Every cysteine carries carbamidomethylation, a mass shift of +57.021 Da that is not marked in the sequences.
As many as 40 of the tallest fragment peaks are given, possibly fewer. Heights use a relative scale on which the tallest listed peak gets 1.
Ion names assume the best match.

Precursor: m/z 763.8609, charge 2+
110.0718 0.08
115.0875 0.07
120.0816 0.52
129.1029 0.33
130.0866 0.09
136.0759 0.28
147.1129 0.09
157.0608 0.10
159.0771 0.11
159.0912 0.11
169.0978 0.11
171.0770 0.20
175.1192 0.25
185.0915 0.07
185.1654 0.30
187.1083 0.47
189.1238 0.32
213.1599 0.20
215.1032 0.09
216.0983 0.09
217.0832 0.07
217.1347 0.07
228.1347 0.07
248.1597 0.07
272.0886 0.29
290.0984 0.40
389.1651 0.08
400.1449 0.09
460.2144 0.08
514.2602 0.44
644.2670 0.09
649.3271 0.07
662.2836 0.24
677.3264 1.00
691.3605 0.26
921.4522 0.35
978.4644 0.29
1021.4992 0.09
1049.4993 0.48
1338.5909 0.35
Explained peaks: 120.0816 = immonium F | 136.0759 = immonium Y | 159.0771 = AS internal | 187.1083 = DV-CO internal | 189.1238 = y2 | 215.1032 = DV internal | 216.0983 = GAS internal | 272.0886 = SSD-H2O internal | 290.0984 = SSD internal | 389.1651 = SSDV internal | 460.2144 = PFGAS internal | 514.2602 = b4 | 649.3271 = a5 | 677.3264 = b5 | 921.4522 = b7 | 978.4644 = b8 | 1049.4993 = b9 | 1338.5909 = b12
Suggested sequence: LRDEYPFGASSDVA (confidence 0.90)
Chemical formula: C67H99N17O24; Error: +1.5 ppm; Explained intensity: 65%; Cleavages seen: 6 of 13; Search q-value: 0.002; Protein match: Protein disulfide-isomerase (SMACR_00384, A0A8S8ZR77); Peptide ends: one end was not made by the enzyme; Residues the ladder does not order: L1-E4, P6-F7, S10-D12, V13-A14

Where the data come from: Sample from Sordaria macrospora. Proteins were subjected to digestion with trypsin. Tandem mass spectra were obtained on Q Exactive HF. Multiply charged fragments may be listed at their singly charged m/z, since the data were charge-deconvoluted.